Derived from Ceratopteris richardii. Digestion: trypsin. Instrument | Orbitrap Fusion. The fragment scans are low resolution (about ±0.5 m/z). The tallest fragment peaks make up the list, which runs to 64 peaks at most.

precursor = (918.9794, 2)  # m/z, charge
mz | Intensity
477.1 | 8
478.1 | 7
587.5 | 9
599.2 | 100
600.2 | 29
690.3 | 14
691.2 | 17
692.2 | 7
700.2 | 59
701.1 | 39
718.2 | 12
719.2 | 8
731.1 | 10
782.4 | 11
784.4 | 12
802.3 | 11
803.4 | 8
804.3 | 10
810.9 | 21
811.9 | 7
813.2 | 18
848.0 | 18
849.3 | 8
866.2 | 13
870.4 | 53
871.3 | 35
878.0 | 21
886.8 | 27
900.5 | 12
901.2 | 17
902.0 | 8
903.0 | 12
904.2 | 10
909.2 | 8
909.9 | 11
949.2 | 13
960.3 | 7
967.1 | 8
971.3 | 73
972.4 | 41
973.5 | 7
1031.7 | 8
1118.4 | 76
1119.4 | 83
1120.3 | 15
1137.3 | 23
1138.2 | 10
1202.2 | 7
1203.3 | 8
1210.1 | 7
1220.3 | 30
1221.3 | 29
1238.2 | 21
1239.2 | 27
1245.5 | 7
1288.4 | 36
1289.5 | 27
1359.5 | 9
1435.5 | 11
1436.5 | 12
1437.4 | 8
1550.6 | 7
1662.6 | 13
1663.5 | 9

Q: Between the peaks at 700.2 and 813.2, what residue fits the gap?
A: Gap: 113.0 | Match: leucine or isoleucine (L/I) | Residue mass: 113.1

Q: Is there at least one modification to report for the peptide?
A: Yes, record oxidation on M6.

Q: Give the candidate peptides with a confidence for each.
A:
1. SEGGAM(+15.99)GLFTGLTPTLLR - very high, 99%

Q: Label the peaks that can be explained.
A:
y5 599.2
y5 13C 600.2
a8 691.2
y6 700.2
y13^2+ 718.2
y15^2+ 782.4
y16^2+ 810.9
y7 813.2
b9-H2O 848.0
b9 866.2
y8 870.4
y8 13C 871.3
prec-H2O^2+ 909.9
b10-H2O 949.2
b10 967.1
y9 971.3
y9 13C 972.4
y10 1118.4
b12-H2O 1119.4
b12-H2O 13C 1120.3
b12 1137.3
b12 13C 1138.2
b13-H2O 1220.3
b13-H2O 13C 1221.3
b13 1238.2
y12 1288.4
y12 13C 1289.5
y13 1435.5
b15 1436.5
b15 13C 1437.4
b17 1662.6
b17 13C 1663.5

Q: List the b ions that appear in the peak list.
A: b9, b10, b12, b13, b15 and b17.